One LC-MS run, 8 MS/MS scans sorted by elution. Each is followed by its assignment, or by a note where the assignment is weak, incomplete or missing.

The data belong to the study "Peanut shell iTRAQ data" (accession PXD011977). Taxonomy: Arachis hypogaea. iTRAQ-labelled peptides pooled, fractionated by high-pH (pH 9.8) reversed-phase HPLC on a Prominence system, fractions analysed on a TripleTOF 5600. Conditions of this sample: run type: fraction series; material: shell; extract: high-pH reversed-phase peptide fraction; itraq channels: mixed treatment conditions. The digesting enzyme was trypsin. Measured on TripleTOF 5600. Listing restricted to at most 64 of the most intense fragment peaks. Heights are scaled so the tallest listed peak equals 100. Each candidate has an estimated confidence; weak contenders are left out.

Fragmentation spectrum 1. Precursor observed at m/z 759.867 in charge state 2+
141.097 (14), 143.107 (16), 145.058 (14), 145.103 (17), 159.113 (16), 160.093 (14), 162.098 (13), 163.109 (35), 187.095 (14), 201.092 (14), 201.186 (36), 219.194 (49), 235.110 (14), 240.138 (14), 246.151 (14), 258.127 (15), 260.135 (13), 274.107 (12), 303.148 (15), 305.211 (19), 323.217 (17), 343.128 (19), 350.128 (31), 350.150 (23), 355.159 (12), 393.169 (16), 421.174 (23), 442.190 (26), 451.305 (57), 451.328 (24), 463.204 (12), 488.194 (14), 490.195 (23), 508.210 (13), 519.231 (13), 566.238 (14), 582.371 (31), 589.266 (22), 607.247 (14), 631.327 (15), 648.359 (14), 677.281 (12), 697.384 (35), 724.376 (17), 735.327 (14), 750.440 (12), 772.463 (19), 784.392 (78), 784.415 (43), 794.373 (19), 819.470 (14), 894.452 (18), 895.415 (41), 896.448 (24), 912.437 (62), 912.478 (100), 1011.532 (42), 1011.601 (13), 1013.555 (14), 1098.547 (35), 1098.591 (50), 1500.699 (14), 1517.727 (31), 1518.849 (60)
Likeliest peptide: FSDASVQSDMK[iTRAQ8plex]
Chance of being right: 0.99
Formula: C57[13C]7H103N16[15N]O23S
Share of listed intensity explained: 29%
Matched peaks:
141.097 14 none
143.107 16 none
145.058 14 none
145.103 17 none
159.113 16 none
160.093 14 none
162.098 13 none
163.109 35 none
187.095 14 none
201.092 14 none
201.186 36 none
219.194 49 none
235.110 14 b2
240.138 14 none
246.151 14 none
258.127 15 none
260.135 13 none
274.107 12 none
303.148 15 none
305.211 19 tag ion
323.217 17 none
343.128 19 none
350.128 31 b3
350.150 23 none
355.159 12 none
393.169 16 none
421.174 23 b4
442.190 26 none
451.305 57 none
451.328 24 none
463.204 12 none
488.194 14 none
490.195 23 b5-H2O
508.210 13 b5
519.231 13 none
566.238 14 none
582.371 31 none
589.266 22 b6-H2O
607.247 14 none
631.327 15 none
648.359 14 none
677.281 12 none
697.384 35 y3
724.376 17 none
735.327 14 b7
750.440 12 none
772.463 19 none
784.392 78 none
784.415 43 y4
794.373 19 none
819.470 14 none
894.452 18 y5-H2O
895.415 41 none
896.448 24 none
912.437 62 none
912.478 100 y5
1011.532 42 y6
1011.601 13 none
1013.555 14 none
1098.547 35 none
1098.591 50 y7
1500.699 14 none
1517.727 31 none
1518.849 60 none

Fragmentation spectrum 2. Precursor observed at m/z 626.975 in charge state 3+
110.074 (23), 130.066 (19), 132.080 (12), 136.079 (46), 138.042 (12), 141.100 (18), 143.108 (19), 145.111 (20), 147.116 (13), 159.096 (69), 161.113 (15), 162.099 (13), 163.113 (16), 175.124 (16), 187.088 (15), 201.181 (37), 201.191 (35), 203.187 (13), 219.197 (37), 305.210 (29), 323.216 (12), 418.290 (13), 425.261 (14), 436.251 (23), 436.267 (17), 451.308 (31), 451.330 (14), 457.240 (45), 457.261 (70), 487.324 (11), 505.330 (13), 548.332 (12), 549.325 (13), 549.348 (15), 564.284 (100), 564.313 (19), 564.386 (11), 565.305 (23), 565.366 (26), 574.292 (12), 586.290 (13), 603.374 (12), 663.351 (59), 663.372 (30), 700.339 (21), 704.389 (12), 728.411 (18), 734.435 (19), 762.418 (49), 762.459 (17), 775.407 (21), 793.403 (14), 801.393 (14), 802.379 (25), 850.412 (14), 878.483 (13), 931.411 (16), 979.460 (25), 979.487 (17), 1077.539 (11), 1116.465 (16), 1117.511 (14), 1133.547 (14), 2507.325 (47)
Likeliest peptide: [iTRAQ8plex]-SGDVVWETNEPGAGR via the M+1 peak
Chance of being right: 0.35
Other contenders: [iTRAQ8plex]-SGDVVWETN[Deamidated]EPGAGR, 0.30
Matched peaks for the first candidate:
110.074 23 none
130.066 19 none
132.080 12 none
136.079 46 none
138.042 12 none
141.100 18 none
143.108 19 none
145.111 20 none
147.116 13 none
159.096 69 none
161.113 15 none
162.099 13 none
163.113 16 none
175.124 16 none
187.088 15 none
201.181 37 none
201.191 35 none
203.187 13 none
219.197 37 none
305.210 29 tag ion
323.216 12 none
418.290 13 none
425.261 14 none
436.251 23 none
436.267 17 none
451.308 31 none
451.330 14 none
457.240 45 none
457.261 70 y5
487.324 11 none
505.330 13 none
548.332 12 none
549.325 13 none
549.348 15 none
564.284 100 b3
564.313 19 none
564.386 11 none
565.305 23 none
565.366 26 none
574.292 12 none
586.290 13 y6
603.374 12 none
663.351 59 none
663.372 30 b4
700.339 21 y7
704.389 12 none
728.411 18 none
734.435 19 a5
762.418 49 b5
762.459 17 none
775.407 21 none
793.403 14 none
801.393 14 y8
802.379 25 none
850.412 14 none
878.483 13 none
931.411 16 none
979.460 25 none
979.487 17 none
1077.539 11 b7
1116.465 16 none
1117.511 14 none
1133.547 14 none
2507.325 47 none

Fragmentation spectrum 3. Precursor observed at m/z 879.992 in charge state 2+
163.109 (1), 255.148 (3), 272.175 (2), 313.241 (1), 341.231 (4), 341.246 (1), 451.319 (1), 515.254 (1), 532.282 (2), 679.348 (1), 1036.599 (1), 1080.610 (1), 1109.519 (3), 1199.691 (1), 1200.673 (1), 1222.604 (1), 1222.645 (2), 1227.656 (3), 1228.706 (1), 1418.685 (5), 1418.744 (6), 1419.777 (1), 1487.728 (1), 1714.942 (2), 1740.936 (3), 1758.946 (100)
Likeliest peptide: LARPVLGGNTTFPYPR
Chance of being right: 0.90
Formula: C81H127N23O21
Share of listed intensity explained: 86%
Matched peaks:
163.109 1 none
255.148 3 y2-NH3
272.175 2 y2
313.241 1 a3
341.231 4 b3
341.246 1 none
451.319 1 none
515.254 1 y4-NH3
532.282 2 y4
679.348 1 y5
1036.599 1 none
1080.610 1 b11
1109.519 3 y10
1199.691 1 none
1200.673 1 none
1222.604 1 y11
1222.645 2 none
1227.656 3 b12
1228.706 1 none
1418.685 5 none
1418.744 6 y13
1419.777 1 none
1487.728 1 none
1714.942 2 none
1740.936 3 none
1758.946 100 prec

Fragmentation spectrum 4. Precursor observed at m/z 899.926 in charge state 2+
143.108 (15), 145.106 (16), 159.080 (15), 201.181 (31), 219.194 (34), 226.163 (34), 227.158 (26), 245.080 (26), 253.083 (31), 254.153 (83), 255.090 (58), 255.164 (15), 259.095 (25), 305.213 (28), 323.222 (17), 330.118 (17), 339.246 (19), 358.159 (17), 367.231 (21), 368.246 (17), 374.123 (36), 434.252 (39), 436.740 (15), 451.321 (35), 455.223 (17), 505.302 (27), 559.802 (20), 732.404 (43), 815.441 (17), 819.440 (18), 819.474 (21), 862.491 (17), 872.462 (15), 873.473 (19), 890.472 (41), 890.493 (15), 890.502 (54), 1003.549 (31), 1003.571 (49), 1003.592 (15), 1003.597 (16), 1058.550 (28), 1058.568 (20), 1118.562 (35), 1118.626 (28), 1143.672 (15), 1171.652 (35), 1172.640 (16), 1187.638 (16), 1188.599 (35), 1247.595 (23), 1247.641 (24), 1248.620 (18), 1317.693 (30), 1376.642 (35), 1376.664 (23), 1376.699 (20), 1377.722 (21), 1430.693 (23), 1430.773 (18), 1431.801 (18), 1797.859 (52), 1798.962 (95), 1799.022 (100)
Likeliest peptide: [iTRAQ8plex]-EALNSALDEEMSAD
Chance of being right: 0.75
Matched peaks:
143.108 15 none
145.106 16 none
159.080 15 none
201.181 31 none
219.194 34 none
226.163 34 none
227.158 26 none
245.080 26 none
253.083 31 none
254.153 83 none
255.090 58 none
255.164 15 none
259.095 25 none
305.213 28 tag ion
323.222 17 none
330.118 17 none
339.246 19 none
358.159 17 none
367.231 21 none
368.246 17 none
374.123 36 none
434.252 39 b1
436.740 15 none
451.321 35 none
455.223 17 none
505.302 27 b2
559.802 20 none
732.404 43 none
815.441 17 none
819.440 18 b5
819.474 21 none
862.491 17 a6
872.462 15 b6-H2O
873.473 19 b6-NH3
890.472 41 none
890.493 15 b6
890.502 54 none
1003.549 31 none
1003.571 49 b7
1003.592 15 none
1003.597 16 none
1058.550 28 none
1058.568 20 none
1118.562 35 none
1118.626 28 none
1143.672 15 none
1171.652 35 none
1172.640 16 none
1187.638 16 none
1188.599 35 none
1247.595 23 none
1247.641 24 b9
1248.620 18 none
1317.693 30 none
1376.642 35 none
1376.664 23 none
1376.699 20 b10
1377.722 21 none
1430.693 23 none
1430.773 18 none
1431.801 18 none
1797.859 52 none
1798.962 95 none
1799.022 100 none

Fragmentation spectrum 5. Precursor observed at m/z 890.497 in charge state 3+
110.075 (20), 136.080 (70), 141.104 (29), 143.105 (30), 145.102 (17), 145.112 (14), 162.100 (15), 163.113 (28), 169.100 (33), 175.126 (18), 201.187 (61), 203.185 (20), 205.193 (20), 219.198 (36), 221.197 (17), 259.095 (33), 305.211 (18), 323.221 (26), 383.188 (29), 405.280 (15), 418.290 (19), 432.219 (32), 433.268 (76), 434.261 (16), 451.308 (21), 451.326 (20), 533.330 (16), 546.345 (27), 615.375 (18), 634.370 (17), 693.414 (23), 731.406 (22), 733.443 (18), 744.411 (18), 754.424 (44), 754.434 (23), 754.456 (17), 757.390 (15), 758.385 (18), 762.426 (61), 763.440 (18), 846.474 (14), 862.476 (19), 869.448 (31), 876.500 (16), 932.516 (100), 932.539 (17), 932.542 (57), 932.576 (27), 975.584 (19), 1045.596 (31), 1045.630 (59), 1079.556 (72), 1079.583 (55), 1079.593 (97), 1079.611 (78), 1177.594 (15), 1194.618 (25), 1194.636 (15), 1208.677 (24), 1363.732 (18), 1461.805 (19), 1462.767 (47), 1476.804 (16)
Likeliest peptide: [iTRAQ8plex]-TDITAN[Deamidated]TGILTAEEGAASPVK[iTRAQ8plex] via the M+1 peak
Chance of being right: 0.20
Other contenders: [iTRAQ8plex]-VMVEYAPSQRVPRQWSK[iTRAQ8plex], 0.10
Matched peaks for the first candidate:
110.075 20 none
136.080 70 none
141.104 29 none
143.105 30 none
145.102 17 none
145.112 14 none
162.100 15 none
163.113 28 none
169.100 33 none
175.126 18 none
201.187 61 none
203.185 20 none
205.193 20 none
219.198 36 none
221.197 17 none
259.095 33 none
305.211 18 tag ion
323.221 26 none
383.188 29 none
405.280 15 none
418.290 19 none
432.219 32 none
433.268 76 none
434.261 16 none
451.308 21 none
451.326 20 y1
533.330 16 none
546.345 27 none
615.375 18 none
634.370 17 b3
693.414 23 none
731.406 22 none
733.443 18 none
744.411 18 none
754.424 44 none
754.434 23 none
754.456 17 none
757.390 15 none
758.385 18 none
762.426 61 none
763.440 18 none
846.474 14 none
862.476 19 none
869.448 31 none
876.500 16 none
932.516 100 none
932.539 17 none
932.542 57 none
932.576 27 none
975.584 19 none
1045.596 31 y8-NH3
1045.630 59 none
1079.556 72 b8
1079.583 55 none
1079.593 97 none
1079.611 78 none
1177.594 15 none
1194.618 25 none
1194.636 15 none
1208.677 24 none
1363.732 18 y11
1461.805 19 none
1462.767 47 none
1476.804 16 y12

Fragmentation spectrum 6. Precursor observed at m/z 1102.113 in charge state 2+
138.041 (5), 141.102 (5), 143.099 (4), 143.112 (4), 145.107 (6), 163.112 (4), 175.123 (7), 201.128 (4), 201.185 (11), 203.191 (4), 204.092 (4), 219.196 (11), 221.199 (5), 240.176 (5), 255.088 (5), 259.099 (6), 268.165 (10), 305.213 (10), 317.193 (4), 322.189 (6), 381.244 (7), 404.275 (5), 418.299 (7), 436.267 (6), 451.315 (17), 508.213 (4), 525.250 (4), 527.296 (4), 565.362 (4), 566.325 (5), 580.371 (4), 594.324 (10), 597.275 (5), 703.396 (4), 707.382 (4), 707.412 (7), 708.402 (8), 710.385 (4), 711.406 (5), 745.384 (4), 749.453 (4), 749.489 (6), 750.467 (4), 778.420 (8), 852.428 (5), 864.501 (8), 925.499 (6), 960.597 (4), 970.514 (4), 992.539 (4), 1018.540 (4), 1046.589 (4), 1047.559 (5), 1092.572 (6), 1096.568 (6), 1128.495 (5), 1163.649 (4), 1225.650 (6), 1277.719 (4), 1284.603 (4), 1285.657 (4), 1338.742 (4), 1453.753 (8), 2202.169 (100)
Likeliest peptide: [iTRAQ8plex]-MSAIAFNSVLDALNK[iTRAQ8plex] via the M+1 peak
Chance of being right: 0.99
Formula: C84[13C]14H164N24[15N]2O28S
Share of listed intensity explained: 21%
Matched peaks:
138.041 5 none
141.102 5 none
143.099 4 none
143.112 4 none
145.107 6 none
163.112 4 none
175.123 7 none
201.128 4 none
201.185 11 none
203.191 4 none
204.092 4 none
219.196 11 none
221.199 5 none
240.176 5 none
255.088 5 none
259.099 6 none
268.165 10 none
305.213 10 tag ion
317.193 4 none
322.189 6 none
381.244 7 none
404.275 5 none
418.299 7 none
436.267 6 none
451.315 17 y1
508.213 4 none
525.250 4 none
527.296 4 none
565.362 4 y2
566.325 5 a3
580.371 4 none
594.324 10 b3
597.275 5 none
703.396 4 none
707.382 4 none
707.412 7 b4
708.402 8 none
710.385 4 none
711.406 5 none
745.384 4 none
749.453 4 none
749.489 6 y4
750.467 4 none
778.420 8 none
852.428 5 none
864.501 8 y5
925.499 6 b6
960.597 4 none
970.514 4 none
992.539 4 none
1018.540 4 none
1046.589 4 none
1047.559 5 none
1092.572 6 none
1096.568 6 none
1128.495 5 none
1163.649 4 none
1225.650 6 b9
1277.719 4 y9
1284.603 4 none
1285.657 4 none
1338.742 4 b10
1453.753 8 b11
2202.169 100 none

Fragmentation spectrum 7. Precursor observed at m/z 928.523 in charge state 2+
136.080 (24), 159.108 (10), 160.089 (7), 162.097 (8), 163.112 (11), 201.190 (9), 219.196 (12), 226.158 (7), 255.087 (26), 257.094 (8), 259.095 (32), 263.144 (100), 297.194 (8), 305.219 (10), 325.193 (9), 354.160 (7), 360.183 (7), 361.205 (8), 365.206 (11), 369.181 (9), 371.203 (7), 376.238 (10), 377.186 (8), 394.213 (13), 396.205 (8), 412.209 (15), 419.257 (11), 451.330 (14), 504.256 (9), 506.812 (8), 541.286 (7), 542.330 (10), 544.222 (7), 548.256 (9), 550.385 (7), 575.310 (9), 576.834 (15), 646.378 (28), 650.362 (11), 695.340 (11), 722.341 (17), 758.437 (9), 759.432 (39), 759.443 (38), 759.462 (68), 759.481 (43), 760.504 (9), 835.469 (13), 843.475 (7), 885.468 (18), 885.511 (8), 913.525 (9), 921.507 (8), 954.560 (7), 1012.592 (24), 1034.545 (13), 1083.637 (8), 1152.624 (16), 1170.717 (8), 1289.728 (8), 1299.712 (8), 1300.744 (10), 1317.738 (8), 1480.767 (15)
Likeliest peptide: [iTRAQ8plex]-GGVGAIPGVASFYIPF
Chance of being right: 0.70
Matched peaks:
136.080 24 none
159.108 10 none
160.089 7 none
162.097 8 none
163.112 11 none
201.190 9 none
219.196 12 none
226.158 7 none
255.087 26 none
257.094 8 none
259.095 32 none
263.144 100 none
297.194 8 none
305.219 10 none
325.193 9 none
354.160 7 none
360.183 7 none
361.205 8 none
365.206 11 none
369.181 9 none
371.203 7 none
376.238 10 none
377.186 8 none
394.213 13 none
396.205 8 none
412.209 15 none
419.257 11 b2
451.330 14 none
504.256 9 none
506.812 8 none
541.286 7 none
542.330 10 none
544.222 7 none
548.256 9 none
550.385 7 none
575.310 9 none
576.834 15 none
646.378 28 b5
650.362 11 none
695.340 11 none
722.341 17 none
758.437 9 none
759.432 39 none
759.443 38 none
759.462 68 b6
759.481 43 none
760.504 9 none
835.469 13 none
843.475 7 none
885.468 18 none
885.511 8 none
913.525 9 b8
921.507 8 none
954.560 7 none
1012.592 24 b9
1034.545 13 none
1083.637 8 b10
1152.624 16 none
1170.717 8 none
1289.728 8 none
1299.712 8 none
1300.744 10 none
1317.738 8 b12
1480.767 15 none

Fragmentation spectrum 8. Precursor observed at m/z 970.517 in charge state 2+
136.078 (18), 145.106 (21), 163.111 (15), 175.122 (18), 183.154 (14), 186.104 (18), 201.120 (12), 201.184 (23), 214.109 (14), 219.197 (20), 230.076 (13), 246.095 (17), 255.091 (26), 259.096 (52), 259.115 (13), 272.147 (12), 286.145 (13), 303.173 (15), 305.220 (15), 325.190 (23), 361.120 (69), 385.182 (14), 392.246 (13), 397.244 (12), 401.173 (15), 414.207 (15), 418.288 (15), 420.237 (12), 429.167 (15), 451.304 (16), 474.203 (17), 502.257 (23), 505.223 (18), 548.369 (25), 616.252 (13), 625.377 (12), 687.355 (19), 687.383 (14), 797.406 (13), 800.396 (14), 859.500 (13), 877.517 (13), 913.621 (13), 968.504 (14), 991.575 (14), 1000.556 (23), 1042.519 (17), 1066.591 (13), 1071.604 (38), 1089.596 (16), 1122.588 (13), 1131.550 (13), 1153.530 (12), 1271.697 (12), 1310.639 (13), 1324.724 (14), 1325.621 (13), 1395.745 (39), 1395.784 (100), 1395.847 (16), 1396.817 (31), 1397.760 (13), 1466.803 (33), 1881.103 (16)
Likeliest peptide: MNDIAPNLASLIGEVVGAR
Chance of being right: 0.80
Matched peaks:
136.078 18 none
145.106 21 none
163.111 15 none
175.122 18 y1
183.154 14 none
186.104 18 none
201.120 12 none
201.184 23 none
214.109 14 none
219.197 20 none
230.076 13 none
246.095 17 b2
255.091 26 none
259.096 52 none
259.115 13 none
272.147 12 none
286.145 13 none
303.173 15 y3
305.220 15 none
325.190 23 internal PNL
361.120 69 b3
385.182 14 none
392.246 13 none
397.244 12 none
401.173 15 none
414.207 15 none
418.288 15 none
420.237 12 none
429.167 15 none
451.304 16 none
474.203 17 b4
502.257 23 none
505.223 18 none
548.369 25 none
616.252 13 none
625.377 12 none
687.355 19 none
687.383 14 y7
797.406 13 none
800.396 14 none
859.500 13 none
877.517 13 none
913.621 13 none
968.504 14 none
991.575 14 none
1000.556 23 none
1042.519 17 none
1066.591 13 none
1071.604 38 y11
1089.596 16 none
1122.588 13 none
1131.550 13 none
1153.530 12 none
1271.697 12 none
1310.639 13 none
1324.724 14 none
1325.621 13 none
1395.745 39 none
1395.784 100 y14
1395.847 16 none
1396.817 31 none
1397.760 13 none
1466.803 33 none
1881.103 16 none